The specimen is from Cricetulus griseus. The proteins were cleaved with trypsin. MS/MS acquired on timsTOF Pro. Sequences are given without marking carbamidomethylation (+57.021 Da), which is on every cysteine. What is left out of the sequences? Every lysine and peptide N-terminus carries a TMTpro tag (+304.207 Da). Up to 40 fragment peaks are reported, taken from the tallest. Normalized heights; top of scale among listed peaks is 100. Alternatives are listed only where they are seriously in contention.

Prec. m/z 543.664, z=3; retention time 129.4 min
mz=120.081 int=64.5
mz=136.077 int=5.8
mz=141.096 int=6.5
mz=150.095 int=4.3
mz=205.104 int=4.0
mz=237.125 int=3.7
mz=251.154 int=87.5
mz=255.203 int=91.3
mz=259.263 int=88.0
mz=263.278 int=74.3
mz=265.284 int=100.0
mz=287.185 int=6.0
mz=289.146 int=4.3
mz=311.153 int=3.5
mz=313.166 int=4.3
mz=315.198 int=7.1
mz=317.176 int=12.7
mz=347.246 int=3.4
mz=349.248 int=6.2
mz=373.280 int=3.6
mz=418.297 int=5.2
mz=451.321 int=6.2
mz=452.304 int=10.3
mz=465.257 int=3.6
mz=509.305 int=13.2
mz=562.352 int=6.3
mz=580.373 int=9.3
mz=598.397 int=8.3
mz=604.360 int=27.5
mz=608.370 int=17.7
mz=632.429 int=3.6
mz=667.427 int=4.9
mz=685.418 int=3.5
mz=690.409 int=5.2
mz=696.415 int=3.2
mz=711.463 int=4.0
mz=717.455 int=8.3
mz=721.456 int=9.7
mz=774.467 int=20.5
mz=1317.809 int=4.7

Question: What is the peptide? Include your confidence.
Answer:
#1 IADLGVASFK (confidence 0.99)

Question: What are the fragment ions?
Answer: y1 +K 451.32 | y2 +F 598.40 | y3 +S 685.42 | b1 +I 418.30 | b3 +AD 604.36 | b4 +L 717.46 | b5 +G 774.47 | y2-H2O 580.37 | imm F 120.08

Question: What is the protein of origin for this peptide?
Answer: Receptor-interacting serine/threonine-protein kinase 1 (Ripk1, A0A8C2QHS8), residues 154 to 163 (not unique: other genes encoding it, 1).

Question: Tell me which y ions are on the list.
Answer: y1, y2 and y3.

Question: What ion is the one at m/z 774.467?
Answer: mz=774.467; ion=b5; description=the first 5 residues (IADLG), charge 1+